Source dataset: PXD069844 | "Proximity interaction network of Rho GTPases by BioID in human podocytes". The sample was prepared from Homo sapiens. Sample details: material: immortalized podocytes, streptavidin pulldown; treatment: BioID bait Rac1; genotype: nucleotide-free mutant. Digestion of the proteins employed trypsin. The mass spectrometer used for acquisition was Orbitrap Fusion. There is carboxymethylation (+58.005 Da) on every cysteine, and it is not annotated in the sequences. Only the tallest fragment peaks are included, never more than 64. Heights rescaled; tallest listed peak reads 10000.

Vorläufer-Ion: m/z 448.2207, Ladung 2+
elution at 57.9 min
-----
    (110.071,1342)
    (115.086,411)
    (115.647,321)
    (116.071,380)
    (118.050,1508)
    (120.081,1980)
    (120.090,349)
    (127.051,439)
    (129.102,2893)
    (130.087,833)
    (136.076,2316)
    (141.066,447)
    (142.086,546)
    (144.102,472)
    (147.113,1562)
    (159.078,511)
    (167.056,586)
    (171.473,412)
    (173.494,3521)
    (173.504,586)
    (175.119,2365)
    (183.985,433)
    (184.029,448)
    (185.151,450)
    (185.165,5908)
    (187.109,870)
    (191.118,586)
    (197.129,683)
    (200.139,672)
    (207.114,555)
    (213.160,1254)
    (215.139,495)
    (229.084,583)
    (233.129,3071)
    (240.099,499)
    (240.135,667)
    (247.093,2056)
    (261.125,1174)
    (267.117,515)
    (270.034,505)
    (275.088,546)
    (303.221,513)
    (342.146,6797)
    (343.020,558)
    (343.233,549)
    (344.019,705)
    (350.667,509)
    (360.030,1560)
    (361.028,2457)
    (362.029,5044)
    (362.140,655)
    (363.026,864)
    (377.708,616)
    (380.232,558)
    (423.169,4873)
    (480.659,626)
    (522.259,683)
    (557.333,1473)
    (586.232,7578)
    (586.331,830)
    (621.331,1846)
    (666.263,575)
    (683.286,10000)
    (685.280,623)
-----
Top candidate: LVPYSCR
Certainty: 80%
Other contenders: anything else (20%)
Neutral mass: 894.427 Da
Fragment assignments: [(136.08, "immonium Y"), (175.12, "y1+"), (185.17, "a2+"), (197.13, "VP internal"), (213.16, "b2+"), (233.13, "PY-CO internal"), (261.13, "PY internal"), (342.15, "y5++"), (423.17, "y3+"), (586.23, "y4+"), (666.26, "y5-NH3+"), (683.29, "y5+")]